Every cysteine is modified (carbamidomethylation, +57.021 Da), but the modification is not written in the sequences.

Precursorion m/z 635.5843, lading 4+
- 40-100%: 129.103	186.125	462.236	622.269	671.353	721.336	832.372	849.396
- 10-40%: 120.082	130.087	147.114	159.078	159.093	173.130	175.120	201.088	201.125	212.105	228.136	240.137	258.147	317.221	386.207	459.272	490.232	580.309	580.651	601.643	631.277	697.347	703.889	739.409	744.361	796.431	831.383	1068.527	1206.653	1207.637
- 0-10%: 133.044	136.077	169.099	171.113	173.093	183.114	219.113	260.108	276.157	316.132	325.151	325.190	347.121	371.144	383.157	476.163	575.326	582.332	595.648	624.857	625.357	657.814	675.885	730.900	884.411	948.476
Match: AEGKPVDKPNIVTGANVQVCWEK
Confidence: 0.99
Precursor error: +7.1 ppm; Share of listed intensity explained: 69%; Cleavages seen: 15 of 22; Residues the ladder does not order: A1-E2, G3-K4, P5-V6, K8-I11, T13-G14
What each peak is: y1-H2O = 129.103; y1-NH3 = 130.087; Imm-C(cam) = 133.044; y1 = 147.114; int TG = 159.078; Imm-W = 159.093; a2 = 173.093; int VT-CO = 173.130; int VT-H2O = 183.114; int GK = 186.125; b2 = 201.088; int VT = 201.125; int PN = 212.105; int NI = 228.136; y2-H2O = 258.147; int VC = 260.108; y2 = 276.157; int WE = 316.132; int PNI = 325.190; int CW = 347.121; b4 = 386.207; y3 = 462.236; int CWE = 476.163; b11²⁺ = 575.326; b6 = 582.332; y4 = 622.269; b12²⁺ = 624.857; b12²⁺ M+1 = 625.357; b7 = 697.347; b14²⁺ = 703.889; y5 = 721.336; b15-NH3²⁺ = 730.900; b15²⁺ = 739.409; b16²⁺ = 796.431; y6-H2O = 831.383; y6-NH3 = 832.372; y6 = 849.396; y7 = 948.476

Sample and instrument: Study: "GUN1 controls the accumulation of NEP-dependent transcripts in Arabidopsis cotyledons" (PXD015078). This sample is of Arabidopsis thaliana origin. Enzyme: trypsin. Instrument for these spectra: Q Exactive.